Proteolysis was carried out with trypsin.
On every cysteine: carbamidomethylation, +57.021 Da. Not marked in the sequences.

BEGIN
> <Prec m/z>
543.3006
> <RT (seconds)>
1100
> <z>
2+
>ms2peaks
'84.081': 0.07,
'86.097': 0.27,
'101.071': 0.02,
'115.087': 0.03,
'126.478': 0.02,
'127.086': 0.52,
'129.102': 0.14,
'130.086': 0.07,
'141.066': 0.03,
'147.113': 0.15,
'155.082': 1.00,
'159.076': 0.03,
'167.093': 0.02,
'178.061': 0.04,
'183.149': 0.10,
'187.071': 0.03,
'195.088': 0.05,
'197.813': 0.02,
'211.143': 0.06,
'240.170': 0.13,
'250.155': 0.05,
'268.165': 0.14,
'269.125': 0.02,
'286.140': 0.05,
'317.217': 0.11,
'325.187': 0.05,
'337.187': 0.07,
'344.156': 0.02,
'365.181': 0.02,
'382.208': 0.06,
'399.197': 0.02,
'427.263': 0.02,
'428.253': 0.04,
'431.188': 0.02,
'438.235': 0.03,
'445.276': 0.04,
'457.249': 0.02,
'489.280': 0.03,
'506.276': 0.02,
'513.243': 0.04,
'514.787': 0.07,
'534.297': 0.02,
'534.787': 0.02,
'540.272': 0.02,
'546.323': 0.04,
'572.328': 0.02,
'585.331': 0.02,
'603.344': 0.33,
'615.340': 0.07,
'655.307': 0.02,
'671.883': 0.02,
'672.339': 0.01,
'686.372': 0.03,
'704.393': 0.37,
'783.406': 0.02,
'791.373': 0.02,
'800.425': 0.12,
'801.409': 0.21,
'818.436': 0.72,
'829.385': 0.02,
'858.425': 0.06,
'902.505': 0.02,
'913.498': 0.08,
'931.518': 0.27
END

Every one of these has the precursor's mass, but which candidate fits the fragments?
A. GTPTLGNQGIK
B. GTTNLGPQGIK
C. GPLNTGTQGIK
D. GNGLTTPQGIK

The peptide is GPLNTGTQGIK (C).

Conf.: near certain
Assigned peaks:
y1	147.113
y3	317.217
y4	445.276
y5	546.323
y6	603.344
y7	704.393
y8	818.436
y9	931.518
y10²⁺	514.787
b2	155.082
b3	268.165
b4	382.208
b6	540.272
y1-H2O	129.102
y1-NH3	130.086
y4-H2O	427.263
y4-NH3	428.253
y6-H2O	585.331
y8-H2O	800.425
y8-NH3	801.409
y10-NH3²⁺	506.276
b3-H2O	250.155
b4-NH3	365.181
a2	127.086
a3	240.170
precursor-H2O²⁺	534.297
precursor-NH3²⁺	534.787
int(TG-H2O)	141.066
int(TG)	159.076
int(PL-CO)	183.149
int(PL)	211.143
int(PLN)	325.187
int(GTQG)	344.156
imm(K-NH3)	84.081
imm(L/I)	86.097
imm(Q)	101.071